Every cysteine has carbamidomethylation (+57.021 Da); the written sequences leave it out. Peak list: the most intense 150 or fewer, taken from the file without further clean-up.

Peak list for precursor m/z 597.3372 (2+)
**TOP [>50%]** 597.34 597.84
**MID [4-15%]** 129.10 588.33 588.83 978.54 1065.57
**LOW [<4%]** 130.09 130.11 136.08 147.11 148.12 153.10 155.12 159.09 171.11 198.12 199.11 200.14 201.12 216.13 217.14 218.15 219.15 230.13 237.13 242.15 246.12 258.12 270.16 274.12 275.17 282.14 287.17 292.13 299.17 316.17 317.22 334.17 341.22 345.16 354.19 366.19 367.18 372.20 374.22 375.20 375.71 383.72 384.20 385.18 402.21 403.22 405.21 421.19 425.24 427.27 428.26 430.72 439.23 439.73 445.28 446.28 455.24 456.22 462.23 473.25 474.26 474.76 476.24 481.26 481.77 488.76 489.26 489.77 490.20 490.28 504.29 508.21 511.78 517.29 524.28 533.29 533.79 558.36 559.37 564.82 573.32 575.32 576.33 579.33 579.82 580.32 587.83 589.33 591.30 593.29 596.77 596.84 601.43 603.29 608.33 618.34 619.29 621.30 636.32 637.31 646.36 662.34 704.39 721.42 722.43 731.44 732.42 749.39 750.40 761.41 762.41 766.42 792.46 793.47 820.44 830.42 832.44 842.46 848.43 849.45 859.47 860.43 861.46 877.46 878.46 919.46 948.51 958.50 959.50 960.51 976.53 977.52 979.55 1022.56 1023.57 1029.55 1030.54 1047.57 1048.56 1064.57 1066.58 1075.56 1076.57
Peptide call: KSWAYLQVAK
Confidence: very high, 99%
Elemental formula: C57H88N14O14
Calculated monoisotopic mass: 1192.6604 Da
Backbone bonds with an ion: 9 of 9
Residues whose order the peaks leave open: none
Ion assignments: 129.10 is y1-H2O, 130.09 is y1-NH3, 130.11 is y1-H2O+i, 136.08 is immonium Y, 147.11 is y1, 148.12 is y1+i, 159.09 is immonium W, 171.11 is internal VA, 198.12 is b2-H2O, 199.11 is b2-NH3, 200.14 is y2-H2O, 201.12 is y2-NH3, 216.13 is b2, 217.14 is b2+i, 218.15 is y2, 219.15 is y2+i, 230.13 is internal WA-CO, 242.15 is internal LQ, 246.12 is internal SW-CO, 258.12 is internal WA, 274.12 is internal SW, 299.17 is internal QVA, 317.22 is y3, 341.22 is internal LQV, 345.16 is internal SWA, 374.22 is a3, 375.20 is b6^2, 375.71 is b6^2+i, 384.20 is b3-H2O, 402.21 is b3, 403.22 is b3+i, 405.21 is internal YLQ, 427.27 is y4-H2O, 428.26 is y4-NH3, 430.72 is b7-NH3^2, 439.23 is b7^2, 445.28 is y4, 446.28 is y4+i, 455.24 is b4-H2O, 456.22 is b4-NH3, 473.25 is b4, 481.26 is y8-NH3^2, 481.77 is y8-NH3^2+i, 488.76 is b8^2, 489.26 is b8^2+i, 489.77 is y8^2, 524.28 is b9^2, 533.29 is y9^2, 533.79 is y9^2+i, 558.36 is y5, 559.37 is y5+i, 588.33 is parent-H2O^2, 588.83 is parent-NH3^2, 589.33 is parent-NH3^2+i, 597.34 is parent^2, 597.84 is parent^2+i, 619.29 is b5-NH3, 636.32 is b5, 721.42 is y6, 722.43 is y6+i, 749.39 is b6, 750.40 is b6+i, 792.46 is y7, 793.47 is y7+i, 860.43 is b7-NH3, 877.46 is b7, 878.46 is b7+i, 959.50 is b8-NH3, 960.51 is b8-NH3+i, 976.53 is b8, 977.52 is b8+i, 978.54 is y8, 979.55 is y8+i, 1029.55 is b9-H2O, 1030.54 is b9-NH3, 1047.57 is b9, 1048.56 is b9+i, 1065.57 is y9, 1066.58 is y9+i

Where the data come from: How were the ions fragmented? By HCD. Material: synthetic peptides.